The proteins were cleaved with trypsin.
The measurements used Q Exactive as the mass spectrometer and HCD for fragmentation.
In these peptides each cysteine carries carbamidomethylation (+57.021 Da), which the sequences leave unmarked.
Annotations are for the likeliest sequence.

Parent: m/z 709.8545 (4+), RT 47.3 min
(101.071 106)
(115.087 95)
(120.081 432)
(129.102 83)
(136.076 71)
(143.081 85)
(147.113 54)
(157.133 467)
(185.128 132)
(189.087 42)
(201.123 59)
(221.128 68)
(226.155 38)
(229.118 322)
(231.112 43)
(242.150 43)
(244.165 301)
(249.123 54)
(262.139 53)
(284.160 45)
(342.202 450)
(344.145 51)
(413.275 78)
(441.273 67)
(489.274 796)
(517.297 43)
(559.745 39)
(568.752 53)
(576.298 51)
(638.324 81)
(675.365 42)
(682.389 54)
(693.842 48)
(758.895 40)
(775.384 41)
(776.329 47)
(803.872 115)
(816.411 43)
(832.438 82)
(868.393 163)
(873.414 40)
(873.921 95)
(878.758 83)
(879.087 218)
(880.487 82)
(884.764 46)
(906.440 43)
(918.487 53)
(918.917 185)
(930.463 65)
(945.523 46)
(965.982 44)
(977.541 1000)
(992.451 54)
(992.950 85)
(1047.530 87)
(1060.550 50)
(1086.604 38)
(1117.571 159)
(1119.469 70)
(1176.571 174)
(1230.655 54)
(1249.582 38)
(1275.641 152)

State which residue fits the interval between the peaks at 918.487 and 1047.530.
With a residue mass of 129.043, glutamate (E) matches the gap of 129.043.

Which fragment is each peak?
101.071: imm(Q)
129.102: y1-H2O
147.113: y1
157.133: a2
185.128: b2
262.139: y2
344.145: internal LDD
576.298: y5
638.324: y11(2+)
675.365: y6
693.842: y12-NH3(2+)
758.895: y13(2+)
775.384: y20(3+)
816.411: y14(2+)
873.921: y15(2+)
884.764: y23(3+)
906.440: b8
918.487: y8
930.463: y16(2+)
965.982: y17(2+)
1047.530: y9
1176.571: y10
1275.641: y11

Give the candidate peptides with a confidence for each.
ALQEAHQQALDDLQVEEDKVNSLS[Formyl]K [strong]

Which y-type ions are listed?
y1, y2, y5, y6, y8, y9, y10, y11, y13, y14, y15, y16, y17, y20 and y23.

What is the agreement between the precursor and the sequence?
The m/z should be 709.8544 in theory, so the error is +0.1 ppm.